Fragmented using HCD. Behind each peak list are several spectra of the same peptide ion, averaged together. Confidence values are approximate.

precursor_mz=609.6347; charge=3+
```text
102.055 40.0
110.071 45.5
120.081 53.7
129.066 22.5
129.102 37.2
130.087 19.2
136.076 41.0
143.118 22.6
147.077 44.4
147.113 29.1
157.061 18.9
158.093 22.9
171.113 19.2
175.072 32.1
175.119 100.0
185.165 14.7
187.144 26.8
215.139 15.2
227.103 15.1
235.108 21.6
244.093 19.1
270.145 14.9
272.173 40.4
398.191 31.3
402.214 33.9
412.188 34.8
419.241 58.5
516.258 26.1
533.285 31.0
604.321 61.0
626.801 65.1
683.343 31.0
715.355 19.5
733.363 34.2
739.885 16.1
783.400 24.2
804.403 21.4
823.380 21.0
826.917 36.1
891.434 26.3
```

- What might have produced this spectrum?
  SSSSLLPELSAEANPFR plus a sodium ion in place of a proton (+21.982 Da), site not determined (0.99)

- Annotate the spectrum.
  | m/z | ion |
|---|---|
| 102.055 | Imm-E |
| 120.081 | Imm-F |
| 147.077 | a2 |
| 157.061 | b2-H2O |
| 158.093 | y1-NH3 |
| 175.072 | b2 |
| 175.119 | y1 |
| 244.093 | b3-H2O |
| 402.214 | y3-NH3 |
| 412.188 | int EANP |
| 419.241 | y3 |
| 516.258 | y4-NH3 |
| 533.285 | y4 |
| 604.321 | y5 |
| 626.801 | y11^2+ |
| 683.343 | y12^2+ |
| 715.355 | y6-H2O |
| 733.363 | y6 |
| 739.885 | y13^2+ |
| 783.400 | y14^2+ |
| 804.403 | y7 |
| 823.380 | b8 |
| 826.917 | y15^2+ |
| 891.434 | y8 |

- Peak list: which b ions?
  b2 and b8.

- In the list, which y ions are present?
  y1, y3, y4, y5, y6, y7, y8, y11, y12, y13, y14 and y15.

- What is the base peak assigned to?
  m/z 175.119 represents y1, namely the last residue (R), charge 1+.

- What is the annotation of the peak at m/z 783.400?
  At m/z 783.400: y14^2+, corresponding to the last 14 residues (SLLPELSAEANPFR), charge 2+.